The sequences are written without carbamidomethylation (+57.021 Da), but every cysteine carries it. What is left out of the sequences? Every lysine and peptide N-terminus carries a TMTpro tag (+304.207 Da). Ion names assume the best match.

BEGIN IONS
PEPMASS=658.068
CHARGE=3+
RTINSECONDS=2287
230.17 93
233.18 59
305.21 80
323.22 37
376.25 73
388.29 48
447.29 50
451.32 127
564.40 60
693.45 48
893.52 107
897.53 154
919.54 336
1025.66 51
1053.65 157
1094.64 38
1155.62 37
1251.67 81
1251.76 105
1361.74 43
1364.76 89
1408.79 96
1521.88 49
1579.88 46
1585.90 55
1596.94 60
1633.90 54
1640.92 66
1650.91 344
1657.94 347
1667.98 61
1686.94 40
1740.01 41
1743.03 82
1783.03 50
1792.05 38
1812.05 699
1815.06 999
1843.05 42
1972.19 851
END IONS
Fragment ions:
451.32 y1
564.40 y2
693.45 y3
919.54 y5
1596.94 y9
376.25 b1
447.29 b2
1053.65 b5
1408.79 b8
1521.88 b9
1025.66 a5
1972.19 precursor
305.21 intact tag
Best hit: AASSKPEEIK - 99%
Chemical formula: C69[13C]21H153N15[15N]6O26
Share of listed intensity explained: 35%
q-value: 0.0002
From protein: Cyclin-T1 (Ccnt1, A0ABK0LWR1)
Protein positions: 471-480
Taxon: Rattus norvegicus
Neutral mass: 1971.182 Da
Order not shown by the fragments: S3-K5, P6-E7

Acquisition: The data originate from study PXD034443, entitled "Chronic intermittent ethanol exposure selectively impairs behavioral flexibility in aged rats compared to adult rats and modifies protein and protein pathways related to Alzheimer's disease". Source organism: Rattus norvegicus. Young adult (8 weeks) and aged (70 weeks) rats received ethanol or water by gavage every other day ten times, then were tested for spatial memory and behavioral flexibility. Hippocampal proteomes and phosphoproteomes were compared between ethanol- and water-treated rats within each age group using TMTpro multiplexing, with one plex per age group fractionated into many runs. The sample: material: hippocampus; time: aged (70 weeks old at start); tmt mix: ethanol gavage and water gavage rats; fraction: 4. For digestion, trypsin was used. Spectra were acquired on Q Exactive HF.